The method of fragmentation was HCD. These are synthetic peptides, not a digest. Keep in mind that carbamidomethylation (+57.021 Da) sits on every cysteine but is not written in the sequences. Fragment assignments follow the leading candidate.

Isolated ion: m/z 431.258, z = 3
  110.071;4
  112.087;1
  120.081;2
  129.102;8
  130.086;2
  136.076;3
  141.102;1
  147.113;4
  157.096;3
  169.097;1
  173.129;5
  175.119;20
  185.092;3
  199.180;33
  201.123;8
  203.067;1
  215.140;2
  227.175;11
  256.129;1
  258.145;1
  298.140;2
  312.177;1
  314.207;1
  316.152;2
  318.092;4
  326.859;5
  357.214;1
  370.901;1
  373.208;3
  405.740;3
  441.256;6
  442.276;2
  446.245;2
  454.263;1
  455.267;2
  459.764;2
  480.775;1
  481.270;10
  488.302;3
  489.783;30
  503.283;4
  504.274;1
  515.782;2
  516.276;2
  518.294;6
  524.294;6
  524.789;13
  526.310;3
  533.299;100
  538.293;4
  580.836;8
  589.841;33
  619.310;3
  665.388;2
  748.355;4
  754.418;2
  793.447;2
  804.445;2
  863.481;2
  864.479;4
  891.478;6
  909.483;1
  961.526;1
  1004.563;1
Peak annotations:
110.071 Imm-H
112.087 Imm-R-NH3
141.102 internal PA-CO
157.096 internal SP-CO
169.097 internal PA
173.129 internal LS-CO
175.119 y1
185.092 internal SP
199.180 a2
201.123 internal LS
215.140 internal TL
227.175 b2
256.129 internal SPA
312.177 y2
314.207 b3
326.859 y8³⁺
405.740 y6²⁺
441.256 y7²⁺
480.775 y8-H2O²⁺
481.270 y8-NH3²⁺
489.783 y8²⁺
524.294 y9-H2O²⁺
524.789 y9-NH3²⁺
526.310 y4
533.299 y9²⁺
580.836 y10-H2O²⁺
589.841 y10²⁺
665.388 y5-NH3
793.447 y6-NH3
864.479 y7-NH3
961.526 y8-NH3
Sequences that fit:
* LLSPAQRTLHR	very strong
Matched intensity: 79% | Stretches of unproven order: Q6-R7, T8-L9